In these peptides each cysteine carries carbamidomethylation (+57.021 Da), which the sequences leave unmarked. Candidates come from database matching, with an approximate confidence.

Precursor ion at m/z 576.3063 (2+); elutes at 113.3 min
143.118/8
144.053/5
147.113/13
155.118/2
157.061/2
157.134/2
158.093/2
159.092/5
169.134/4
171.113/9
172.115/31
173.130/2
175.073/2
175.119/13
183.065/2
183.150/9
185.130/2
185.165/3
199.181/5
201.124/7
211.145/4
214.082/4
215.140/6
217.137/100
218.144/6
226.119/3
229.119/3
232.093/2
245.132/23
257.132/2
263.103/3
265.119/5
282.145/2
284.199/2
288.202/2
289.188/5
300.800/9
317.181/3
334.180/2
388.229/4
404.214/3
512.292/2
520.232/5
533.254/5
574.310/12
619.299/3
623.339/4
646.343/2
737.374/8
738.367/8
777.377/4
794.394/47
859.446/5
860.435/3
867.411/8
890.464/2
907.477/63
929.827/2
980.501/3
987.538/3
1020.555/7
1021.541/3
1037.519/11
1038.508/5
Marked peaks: 175.119 is y1 +R; 388.229 is y3 +NV; 574.310 is y4 +W; 737.374 is y5 +Y; 794.394 is y6 +G; 907.477 is y7 +L; 1020.555 is y8 +I; 245.132 is b2 +MI; 158.093 is y1-NH3; 217.137 is a2; 143.118 is LG-CO internal; 171.113 is LG internal; 284.199 is ILG internal; 159.092 is immonium W
Candidate: MILGYWNVR
Confidence: 0.99
Other candidates: none close
Calculated monoisotopic mass: 1150.5957 Da; Intensity explained: 56%; Backbone bonds with an ion: 7 of 8; Order not shown by the fragments: N7-V8

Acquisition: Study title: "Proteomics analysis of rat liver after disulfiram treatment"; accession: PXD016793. Sample source (organism): Rattus norvegicus. Protease used: trypsin. The mass spectrometer used was Q Exactive, with HCD as the fragmentation method.